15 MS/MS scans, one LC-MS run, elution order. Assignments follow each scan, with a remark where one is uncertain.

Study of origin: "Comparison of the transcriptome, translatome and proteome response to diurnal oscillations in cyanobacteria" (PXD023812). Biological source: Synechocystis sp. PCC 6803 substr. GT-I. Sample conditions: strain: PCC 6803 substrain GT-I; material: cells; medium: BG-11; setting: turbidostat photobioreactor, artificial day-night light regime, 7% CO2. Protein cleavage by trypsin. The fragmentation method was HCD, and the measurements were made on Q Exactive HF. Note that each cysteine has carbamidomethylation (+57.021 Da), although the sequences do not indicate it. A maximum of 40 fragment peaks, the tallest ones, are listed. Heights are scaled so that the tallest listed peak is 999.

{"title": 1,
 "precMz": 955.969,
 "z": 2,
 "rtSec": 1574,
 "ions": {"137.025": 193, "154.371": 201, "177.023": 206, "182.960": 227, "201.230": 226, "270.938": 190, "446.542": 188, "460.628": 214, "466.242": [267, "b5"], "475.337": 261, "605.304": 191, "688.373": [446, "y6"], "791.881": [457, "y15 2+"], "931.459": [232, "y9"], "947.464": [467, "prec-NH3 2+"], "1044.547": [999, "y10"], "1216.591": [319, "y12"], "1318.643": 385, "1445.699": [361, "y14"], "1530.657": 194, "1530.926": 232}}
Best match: SAVAHQTGN[+0.9840]LAGDSANQLR
Est. probability: 90%
Theoretical neutral mass: 1909.9242 Da
Observed mass: 1909.923 Da

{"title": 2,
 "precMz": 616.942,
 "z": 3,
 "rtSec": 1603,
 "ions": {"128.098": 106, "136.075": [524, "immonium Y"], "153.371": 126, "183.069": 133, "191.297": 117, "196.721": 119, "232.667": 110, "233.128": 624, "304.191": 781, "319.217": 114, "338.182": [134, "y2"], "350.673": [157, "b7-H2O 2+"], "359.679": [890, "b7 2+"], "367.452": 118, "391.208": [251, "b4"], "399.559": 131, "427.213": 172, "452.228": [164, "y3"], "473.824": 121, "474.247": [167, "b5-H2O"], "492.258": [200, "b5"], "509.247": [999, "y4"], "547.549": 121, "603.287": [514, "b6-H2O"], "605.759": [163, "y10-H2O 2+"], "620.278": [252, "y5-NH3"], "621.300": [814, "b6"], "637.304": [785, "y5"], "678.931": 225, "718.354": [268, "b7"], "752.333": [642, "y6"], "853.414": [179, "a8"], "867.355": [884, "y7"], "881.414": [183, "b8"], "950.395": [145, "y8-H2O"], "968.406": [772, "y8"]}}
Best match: [+26.0157]-LGGHTEPYTDDQGNYR
Est. probability: 85%
Not ruled out: something else - 15%
Theoretical neutral mass: 1847.8075 Da
Observed mass: 1847.804 Da

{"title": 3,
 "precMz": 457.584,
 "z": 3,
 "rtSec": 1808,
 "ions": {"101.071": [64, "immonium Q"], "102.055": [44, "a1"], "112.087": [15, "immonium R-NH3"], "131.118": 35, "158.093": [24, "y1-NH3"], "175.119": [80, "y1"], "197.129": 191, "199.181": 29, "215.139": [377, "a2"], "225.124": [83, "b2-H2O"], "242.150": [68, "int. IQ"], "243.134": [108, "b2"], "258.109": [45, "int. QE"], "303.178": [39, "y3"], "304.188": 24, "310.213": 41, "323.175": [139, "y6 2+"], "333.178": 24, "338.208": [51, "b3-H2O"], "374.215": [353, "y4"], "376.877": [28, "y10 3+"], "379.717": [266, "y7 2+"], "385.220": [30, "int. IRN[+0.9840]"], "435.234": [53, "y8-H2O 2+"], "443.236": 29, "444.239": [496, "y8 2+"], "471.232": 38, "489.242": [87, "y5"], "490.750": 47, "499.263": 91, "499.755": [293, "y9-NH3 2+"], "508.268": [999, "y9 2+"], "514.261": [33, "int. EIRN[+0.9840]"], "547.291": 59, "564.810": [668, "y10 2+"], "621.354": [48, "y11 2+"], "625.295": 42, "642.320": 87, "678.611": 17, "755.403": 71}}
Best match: ELIQEIRN[+0.9840]AGAR
Est. probability: 99%
Theoretical neutral mass: 1369.7314 Da
Observed mass: 1369.730 Da

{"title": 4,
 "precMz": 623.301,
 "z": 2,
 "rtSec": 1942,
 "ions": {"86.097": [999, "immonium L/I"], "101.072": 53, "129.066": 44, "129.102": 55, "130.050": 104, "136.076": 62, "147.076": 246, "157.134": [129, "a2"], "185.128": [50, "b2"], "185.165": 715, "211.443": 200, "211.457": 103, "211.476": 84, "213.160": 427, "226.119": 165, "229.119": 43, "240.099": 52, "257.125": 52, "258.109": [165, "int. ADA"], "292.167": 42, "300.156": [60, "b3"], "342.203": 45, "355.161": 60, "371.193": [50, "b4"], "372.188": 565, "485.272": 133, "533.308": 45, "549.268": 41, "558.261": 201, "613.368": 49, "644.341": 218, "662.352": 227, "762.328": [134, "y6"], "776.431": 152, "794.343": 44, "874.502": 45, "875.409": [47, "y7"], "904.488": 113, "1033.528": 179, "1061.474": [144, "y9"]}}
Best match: IADAIEEAET[+27.9949]R
Est. probability: 35%
Not ruled out: something else - 65%
Observed mass: 1244.587 Da

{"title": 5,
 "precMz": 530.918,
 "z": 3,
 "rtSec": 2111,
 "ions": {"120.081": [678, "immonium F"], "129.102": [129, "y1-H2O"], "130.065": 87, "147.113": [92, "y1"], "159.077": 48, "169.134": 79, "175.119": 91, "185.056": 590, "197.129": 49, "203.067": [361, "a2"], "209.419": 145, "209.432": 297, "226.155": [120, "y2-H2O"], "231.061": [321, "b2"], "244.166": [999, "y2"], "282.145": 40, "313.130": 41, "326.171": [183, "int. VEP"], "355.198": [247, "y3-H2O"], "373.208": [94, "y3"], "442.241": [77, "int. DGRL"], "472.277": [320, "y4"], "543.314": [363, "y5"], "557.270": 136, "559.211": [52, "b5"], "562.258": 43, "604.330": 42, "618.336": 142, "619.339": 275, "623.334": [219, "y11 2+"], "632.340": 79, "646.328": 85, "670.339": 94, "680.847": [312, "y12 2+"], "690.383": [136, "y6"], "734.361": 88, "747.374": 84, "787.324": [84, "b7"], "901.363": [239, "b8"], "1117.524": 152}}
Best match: DDDGRLN[+0.9840]NFAVEPK
Est. probability: 90%
Not ruled out: DDDGRLNN[+0.9840]FAVEPK - 5%
Too few site-determining ions to place the modification firmly.
Theoretical neutral mass: 1589.7322 Da
Observed mass: 1589.732 Da

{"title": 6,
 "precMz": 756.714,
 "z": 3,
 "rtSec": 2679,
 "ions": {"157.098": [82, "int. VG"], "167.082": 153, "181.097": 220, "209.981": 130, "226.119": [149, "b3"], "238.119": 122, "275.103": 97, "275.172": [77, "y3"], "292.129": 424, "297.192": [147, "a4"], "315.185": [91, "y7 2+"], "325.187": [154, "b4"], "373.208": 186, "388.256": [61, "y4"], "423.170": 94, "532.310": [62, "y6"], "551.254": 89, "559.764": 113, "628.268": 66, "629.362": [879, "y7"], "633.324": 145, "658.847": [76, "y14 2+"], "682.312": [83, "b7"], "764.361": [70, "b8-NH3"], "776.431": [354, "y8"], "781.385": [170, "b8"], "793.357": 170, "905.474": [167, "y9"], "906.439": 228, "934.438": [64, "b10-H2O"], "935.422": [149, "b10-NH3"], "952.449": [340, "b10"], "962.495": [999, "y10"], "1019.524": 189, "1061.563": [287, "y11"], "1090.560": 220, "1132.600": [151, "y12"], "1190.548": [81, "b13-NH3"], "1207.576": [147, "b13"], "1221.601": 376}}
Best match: GPAVNN[+0.9840]QVGNPSAVGEFPGSLGAK
Est. probability: 50%
Not ruled out: GPAVN[+0.9840]NQVGNPSAVGEFPGSLGAK - 40%; GPAVNNQ[+0.9840]VGNPSAVGEFPGSLGAK - 5%
Too few site-determining ions to place the modification firmly.
Observed mass: 2267.120 Da

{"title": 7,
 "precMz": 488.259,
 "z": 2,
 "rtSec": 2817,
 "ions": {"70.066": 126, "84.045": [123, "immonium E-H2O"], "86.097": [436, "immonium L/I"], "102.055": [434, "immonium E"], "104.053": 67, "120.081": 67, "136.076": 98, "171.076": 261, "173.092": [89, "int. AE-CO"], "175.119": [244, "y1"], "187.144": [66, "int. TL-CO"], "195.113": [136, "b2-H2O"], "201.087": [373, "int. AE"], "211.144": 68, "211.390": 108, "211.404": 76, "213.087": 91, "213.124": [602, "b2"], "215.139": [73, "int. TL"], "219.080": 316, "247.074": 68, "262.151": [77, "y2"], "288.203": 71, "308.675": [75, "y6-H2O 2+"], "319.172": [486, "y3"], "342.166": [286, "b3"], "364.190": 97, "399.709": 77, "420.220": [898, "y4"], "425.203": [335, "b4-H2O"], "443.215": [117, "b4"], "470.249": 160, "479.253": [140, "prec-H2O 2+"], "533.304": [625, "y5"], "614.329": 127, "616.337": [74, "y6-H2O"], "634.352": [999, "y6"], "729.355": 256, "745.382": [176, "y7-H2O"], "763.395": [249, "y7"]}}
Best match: [+27.9949]-IAETLTGSR
Est. probability: 90%
Theoretical neutral mass: 974.5033 Da
Observed mass: 974.503 Da

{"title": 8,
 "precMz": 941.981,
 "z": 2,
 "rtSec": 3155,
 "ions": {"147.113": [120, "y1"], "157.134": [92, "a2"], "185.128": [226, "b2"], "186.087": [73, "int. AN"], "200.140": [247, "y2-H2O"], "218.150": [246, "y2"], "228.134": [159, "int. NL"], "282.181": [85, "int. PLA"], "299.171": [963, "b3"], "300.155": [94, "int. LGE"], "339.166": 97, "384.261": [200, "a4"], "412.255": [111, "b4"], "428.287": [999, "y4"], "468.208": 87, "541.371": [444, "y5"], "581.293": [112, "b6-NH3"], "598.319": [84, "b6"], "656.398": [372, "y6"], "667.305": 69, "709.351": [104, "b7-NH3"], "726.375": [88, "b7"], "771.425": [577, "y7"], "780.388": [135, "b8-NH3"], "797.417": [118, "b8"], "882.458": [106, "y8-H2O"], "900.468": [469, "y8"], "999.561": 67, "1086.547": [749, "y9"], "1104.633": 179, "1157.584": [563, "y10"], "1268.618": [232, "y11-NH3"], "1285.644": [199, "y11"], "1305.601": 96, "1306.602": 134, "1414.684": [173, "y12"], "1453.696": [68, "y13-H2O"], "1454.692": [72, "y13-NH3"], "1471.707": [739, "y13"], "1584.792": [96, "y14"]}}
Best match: LANLGEQAWEN[+0.9840]DLPLAK
Est. probability: 99%
Theoretical neutral mass: 1881.9472 Da
Observed mass: 1881.947 Da

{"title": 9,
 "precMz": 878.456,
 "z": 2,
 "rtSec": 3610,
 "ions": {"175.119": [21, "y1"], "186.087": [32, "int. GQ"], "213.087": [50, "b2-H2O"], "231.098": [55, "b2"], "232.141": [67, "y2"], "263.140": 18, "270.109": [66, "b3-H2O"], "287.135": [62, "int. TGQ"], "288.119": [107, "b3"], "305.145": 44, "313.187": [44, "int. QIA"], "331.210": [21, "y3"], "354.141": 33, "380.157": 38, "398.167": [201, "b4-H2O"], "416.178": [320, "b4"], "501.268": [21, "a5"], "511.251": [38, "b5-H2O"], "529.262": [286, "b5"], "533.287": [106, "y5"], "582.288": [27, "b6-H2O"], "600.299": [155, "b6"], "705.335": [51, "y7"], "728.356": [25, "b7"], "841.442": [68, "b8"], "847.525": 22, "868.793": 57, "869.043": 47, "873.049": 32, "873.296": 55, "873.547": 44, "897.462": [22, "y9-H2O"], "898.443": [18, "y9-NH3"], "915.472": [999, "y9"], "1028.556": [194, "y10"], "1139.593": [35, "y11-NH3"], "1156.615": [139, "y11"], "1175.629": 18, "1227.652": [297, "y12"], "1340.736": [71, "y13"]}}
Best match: T[+27.9949]TGQIAQIPIGDAMVGR
Est. probability: 35%
Not ruled out: TT[+27.9949]GQIAQIPIGDAMVGR - 35%; [+27.9949]-TTGQIAQIPIGDAMVGR - 20%
Too few site-determining ions to place the modification firmly.
Observed mass: 1754.897 Da

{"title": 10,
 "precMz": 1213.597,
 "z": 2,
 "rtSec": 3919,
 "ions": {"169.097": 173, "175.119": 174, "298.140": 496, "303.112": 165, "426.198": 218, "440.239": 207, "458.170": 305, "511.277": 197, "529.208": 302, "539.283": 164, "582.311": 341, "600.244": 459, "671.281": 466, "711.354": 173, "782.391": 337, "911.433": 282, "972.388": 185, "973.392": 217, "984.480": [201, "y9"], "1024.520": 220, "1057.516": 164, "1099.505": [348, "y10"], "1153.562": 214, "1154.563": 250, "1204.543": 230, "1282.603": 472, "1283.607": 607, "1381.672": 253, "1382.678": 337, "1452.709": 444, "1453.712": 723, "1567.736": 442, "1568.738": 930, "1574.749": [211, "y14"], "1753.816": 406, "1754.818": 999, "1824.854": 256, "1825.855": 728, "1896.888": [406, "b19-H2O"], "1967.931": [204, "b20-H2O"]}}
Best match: EALPDGGVIFNTLN[+0.9840]GDSNVAFFK
Est. probability: 55%
Not ruled out: something else - 45%
Observed mass: 2425.179 Da

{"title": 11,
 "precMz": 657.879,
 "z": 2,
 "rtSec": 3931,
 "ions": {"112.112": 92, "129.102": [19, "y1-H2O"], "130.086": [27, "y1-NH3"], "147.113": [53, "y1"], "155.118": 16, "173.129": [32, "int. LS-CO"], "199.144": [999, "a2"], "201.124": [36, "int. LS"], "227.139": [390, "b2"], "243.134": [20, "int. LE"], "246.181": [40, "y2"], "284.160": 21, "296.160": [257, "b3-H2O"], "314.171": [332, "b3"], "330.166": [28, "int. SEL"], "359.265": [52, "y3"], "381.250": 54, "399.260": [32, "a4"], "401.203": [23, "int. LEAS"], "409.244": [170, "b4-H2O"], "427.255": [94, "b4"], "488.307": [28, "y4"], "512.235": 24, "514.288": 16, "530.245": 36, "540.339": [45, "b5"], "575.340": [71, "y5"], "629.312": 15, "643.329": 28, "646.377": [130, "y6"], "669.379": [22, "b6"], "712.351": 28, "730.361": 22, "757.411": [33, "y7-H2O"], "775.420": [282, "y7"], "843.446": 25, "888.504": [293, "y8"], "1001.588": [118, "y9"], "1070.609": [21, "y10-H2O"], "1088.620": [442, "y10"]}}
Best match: [+26.0157]-SLSLLEASELVK
Est. probability: 55%
Not ruled out: something else - 45%
Observed mass: 1313.743 Da

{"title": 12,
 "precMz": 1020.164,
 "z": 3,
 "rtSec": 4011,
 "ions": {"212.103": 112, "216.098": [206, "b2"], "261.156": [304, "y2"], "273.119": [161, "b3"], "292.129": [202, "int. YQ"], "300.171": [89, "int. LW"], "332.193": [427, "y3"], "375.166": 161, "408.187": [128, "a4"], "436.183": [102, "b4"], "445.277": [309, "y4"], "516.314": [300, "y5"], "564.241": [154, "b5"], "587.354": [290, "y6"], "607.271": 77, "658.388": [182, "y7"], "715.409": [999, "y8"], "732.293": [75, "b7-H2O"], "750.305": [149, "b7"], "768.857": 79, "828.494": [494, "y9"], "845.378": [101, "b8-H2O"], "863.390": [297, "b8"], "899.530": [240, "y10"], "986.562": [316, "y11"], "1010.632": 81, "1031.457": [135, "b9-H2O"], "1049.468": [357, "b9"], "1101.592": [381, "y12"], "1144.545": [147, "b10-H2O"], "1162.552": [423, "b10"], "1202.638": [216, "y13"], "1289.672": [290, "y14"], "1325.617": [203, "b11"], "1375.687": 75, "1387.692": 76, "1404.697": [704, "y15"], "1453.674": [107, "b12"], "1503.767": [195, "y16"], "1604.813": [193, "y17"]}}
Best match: SQGYQN[+0.9840]ALWLYQTVDSTDSALGAAALANK at M+1
Est. probability: 90%
Theoretical neutral mass: 3056.4727 Da
Observed mass: 3057.470 Da (M+1 peak)

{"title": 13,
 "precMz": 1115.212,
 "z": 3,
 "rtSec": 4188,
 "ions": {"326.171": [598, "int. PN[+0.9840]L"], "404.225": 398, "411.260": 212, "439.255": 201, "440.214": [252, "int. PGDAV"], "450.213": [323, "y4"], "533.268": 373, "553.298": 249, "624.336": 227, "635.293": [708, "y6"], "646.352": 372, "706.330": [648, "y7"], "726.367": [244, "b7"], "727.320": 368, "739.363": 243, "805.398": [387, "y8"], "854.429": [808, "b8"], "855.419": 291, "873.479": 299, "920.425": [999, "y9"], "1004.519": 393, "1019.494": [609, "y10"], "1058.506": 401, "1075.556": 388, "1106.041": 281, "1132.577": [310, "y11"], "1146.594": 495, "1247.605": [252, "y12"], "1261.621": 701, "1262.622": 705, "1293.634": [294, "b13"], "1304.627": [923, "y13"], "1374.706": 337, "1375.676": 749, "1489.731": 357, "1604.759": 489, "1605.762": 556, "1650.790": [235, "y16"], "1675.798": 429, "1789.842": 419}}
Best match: LTDAPN[+0.9840]LQPGDAVTADIFQAGDLVDVAGQSMGR
Est. probability: 80%
Not ruled out: something else - 20%
Observed mass: 3342.614 Da

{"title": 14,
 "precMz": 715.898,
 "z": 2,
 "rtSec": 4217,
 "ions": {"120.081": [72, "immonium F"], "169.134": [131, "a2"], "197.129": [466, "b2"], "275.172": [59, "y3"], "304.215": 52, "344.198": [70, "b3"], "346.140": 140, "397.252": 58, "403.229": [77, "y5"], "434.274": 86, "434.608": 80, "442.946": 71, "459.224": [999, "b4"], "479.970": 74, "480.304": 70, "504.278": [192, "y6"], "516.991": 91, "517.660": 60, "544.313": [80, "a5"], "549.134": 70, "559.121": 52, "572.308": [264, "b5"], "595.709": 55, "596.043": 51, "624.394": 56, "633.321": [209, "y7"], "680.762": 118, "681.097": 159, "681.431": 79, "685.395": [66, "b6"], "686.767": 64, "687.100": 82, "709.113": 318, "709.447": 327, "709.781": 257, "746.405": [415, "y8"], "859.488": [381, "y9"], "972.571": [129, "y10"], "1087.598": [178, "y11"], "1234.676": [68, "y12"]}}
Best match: [+26.0157]-LGFDLLLETGAGAK
Est. probability: 90%
Theoretical neutral mass: 1429.7817 Da
Observed mass: 1429.781 Da

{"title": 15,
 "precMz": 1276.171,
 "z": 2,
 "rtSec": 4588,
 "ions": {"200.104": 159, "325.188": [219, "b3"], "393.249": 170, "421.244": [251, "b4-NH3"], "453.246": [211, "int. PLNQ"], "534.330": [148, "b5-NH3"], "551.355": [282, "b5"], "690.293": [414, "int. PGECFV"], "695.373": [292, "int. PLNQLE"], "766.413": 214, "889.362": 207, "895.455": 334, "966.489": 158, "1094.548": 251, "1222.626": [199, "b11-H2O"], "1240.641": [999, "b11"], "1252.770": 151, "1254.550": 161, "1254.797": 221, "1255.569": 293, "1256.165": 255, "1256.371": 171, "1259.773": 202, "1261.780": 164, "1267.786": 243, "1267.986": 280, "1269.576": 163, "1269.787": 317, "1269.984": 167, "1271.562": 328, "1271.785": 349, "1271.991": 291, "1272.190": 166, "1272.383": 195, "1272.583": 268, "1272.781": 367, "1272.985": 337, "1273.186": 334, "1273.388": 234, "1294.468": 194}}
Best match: QPVLLPGECFVPLNQLEAEAQVV at M+1
Est. probability: 60%
Not ruled out: something else - 40%
Observed mass: 2550.327 Da (M+1 peak)